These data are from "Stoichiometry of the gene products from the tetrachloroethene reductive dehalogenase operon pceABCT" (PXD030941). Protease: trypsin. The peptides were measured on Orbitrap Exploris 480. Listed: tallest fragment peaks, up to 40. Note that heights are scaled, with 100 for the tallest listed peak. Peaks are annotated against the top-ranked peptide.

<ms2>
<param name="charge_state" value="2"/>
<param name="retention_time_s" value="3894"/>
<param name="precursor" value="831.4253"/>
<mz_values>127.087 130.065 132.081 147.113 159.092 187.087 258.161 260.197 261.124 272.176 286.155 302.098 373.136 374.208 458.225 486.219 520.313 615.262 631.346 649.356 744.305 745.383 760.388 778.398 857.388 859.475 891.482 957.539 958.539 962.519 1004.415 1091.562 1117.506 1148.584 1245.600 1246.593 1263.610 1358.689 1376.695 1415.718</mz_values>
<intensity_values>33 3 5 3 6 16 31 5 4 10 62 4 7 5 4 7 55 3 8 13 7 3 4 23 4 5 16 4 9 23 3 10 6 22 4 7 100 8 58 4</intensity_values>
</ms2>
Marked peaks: 147.113 y1 +K, 260.197 y2 +L, 520.313 y4 +PY, 649.356 y5 +E, 778.398 y6 +E, 891.482 y7 +I, 962.519 y8 +A, 1091.562 y9 +E, 1148.584 y10 +G, 1263.610 y11 +N(deam), 1376.695 y12 +I, 286.155 b2 +VW, 631.346 y5-H2O, 760.388 y6-H2O, 1245.600 y11-H2O, 1246.593 y11-NH3, 1358.689 y12-H2O, 258.161 a2, 261.124 internal-PY, 302.098 internal-N(deam)GE, 373.136 internal-N(deam)GEA, 374.208 internal-PYL, 159.092 W immonium
First choice: VWIN(deam)GEAIEEPYLK (very high)
Modifications: deamidation on N4 | Precursor mass error: +0.7 ppm | Matched intensity: 79% | Cleavages seen: 11 of 13 | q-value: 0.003 | Order taken from the database: V1-W2, P11-Y12